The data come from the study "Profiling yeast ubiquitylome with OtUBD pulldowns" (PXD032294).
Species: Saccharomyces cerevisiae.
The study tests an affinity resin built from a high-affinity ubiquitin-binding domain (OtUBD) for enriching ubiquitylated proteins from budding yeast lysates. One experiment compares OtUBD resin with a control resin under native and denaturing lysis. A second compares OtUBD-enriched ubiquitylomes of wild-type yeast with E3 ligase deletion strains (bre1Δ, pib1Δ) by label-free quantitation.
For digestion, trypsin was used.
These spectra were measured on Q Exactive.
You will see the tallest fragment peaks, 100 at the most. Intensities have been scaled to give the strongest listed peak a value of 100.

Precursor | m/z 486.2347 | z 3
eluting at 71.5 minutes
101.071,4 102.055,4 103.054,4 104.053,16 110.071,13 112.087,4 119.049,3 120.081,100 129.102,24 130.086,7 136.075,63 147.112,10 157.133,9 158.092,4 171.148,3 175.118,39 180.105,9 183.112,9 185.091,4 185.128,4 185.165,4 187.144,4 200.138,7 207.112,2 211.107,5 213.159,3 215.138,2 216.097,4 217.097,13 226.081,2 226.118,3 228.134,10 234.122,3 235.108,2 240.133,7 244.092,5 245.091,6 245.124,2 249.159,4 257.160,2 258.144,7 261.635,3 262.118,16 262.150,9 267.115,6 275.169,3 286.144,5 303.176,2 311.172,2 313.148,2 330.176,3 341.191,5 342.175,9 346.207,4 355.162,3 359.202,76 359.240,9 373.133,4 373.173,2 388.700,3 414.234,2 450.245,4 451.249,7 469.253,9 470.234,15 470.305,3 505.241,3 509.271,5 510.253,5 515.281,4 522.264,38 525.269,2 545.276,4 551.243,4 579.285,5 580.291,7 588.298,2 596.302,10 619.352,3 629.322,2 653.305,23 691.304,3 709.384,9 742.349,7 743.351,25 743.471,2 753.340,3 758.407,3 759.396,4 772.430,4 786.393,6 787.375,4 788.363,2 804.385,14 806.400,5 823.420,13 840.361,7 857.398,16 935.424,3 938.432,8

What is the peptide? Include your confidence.
FNEKDGLMYPSR, 99%

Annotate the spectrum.
175.118 y1; 262.150 y2; 359.202 y3; 180.105 y3^2; 522.264 y4; 261.635 y4^2; 653.305 y5; 938.432 y8; 262.118 b2; 691.304 b6; 804.385 b7; 935.424 b8; 158.092 y1-NH3; 245.124 y2-NH3; 341.191 y3-H2O; 342.175 y3-NH3; 505.241 y4-NH3; 245.091 b2-NH3; 234.122 a2; 185.091 internal-PS; 216.097 internal-NE-CO; 226.081 internal-NE-H2O; 240.133 internal-EK-H2O; 244.092 internal-NE; 258.144 internal-EK; 355.162 internal-EKD-H2O; 373.173 internal-EKD; 414.234 internal-KDGL; 102.055 imm. E; 104.053 imm. M; 112.087 imm. R-NH3; 120.081 imm. F; 136.075 imm. Y

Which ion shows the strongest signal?
m/z 120.081 is due to imm. F, that is, the immonium ion of phenylalanine.